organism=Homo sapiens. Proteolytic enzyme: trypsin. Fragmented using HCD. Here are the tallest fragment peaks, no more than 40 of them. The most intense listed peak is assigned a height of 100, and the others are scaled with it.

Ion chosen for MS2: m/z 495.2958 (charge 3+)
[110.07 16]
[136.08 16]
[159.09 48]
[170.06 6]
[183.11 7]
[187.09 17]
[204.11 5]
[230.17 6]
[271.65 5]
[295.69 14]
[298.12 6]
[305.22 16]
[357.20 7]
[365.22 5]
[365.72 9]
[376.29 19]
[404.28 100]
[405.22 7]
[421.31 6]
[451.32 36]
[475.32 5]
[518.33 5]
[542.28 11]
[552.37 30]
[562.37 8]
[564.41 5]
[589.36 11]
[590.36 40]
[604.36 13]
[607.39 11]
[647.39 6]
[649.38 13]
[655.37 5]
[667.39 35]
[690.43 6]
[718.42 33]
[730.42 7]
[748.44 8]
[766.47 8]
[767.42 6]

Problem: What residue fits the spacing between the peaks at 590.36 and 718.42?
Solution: A residue mass of 128.06, that of glutamine (Q), matches the observed gap of 128.06.

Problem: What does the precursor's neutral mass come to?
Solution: 1482.866 Da, the result of (m/z minus 1.00728) times 3.

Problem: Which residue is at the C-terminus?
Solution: K (lysine).

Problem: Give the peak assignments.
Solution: y1 +K(+304.21) (451.32); y2 +T (552.37); y3 +D (667.39); y4 +V (766.47); b1 +(+304.21)-V (404.28); b2 +W (590.36); b3 +Q (718.42); y3-H2O (649.38); a1 (376.29); a2 (562.37); a3 (690.43); immonium W (159.09); cleaved tag (305.22)

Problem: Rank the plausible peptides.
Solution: (+304.21)-VWQVDTK(+304.21) - confident

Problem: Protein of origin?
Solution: Angio-associated migratory cell protein (AAMP, Q13685), residues 160 to 166.

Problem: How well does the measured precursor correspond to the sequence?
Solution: theoretical_mz=495.2970; error=-2.4 ppm.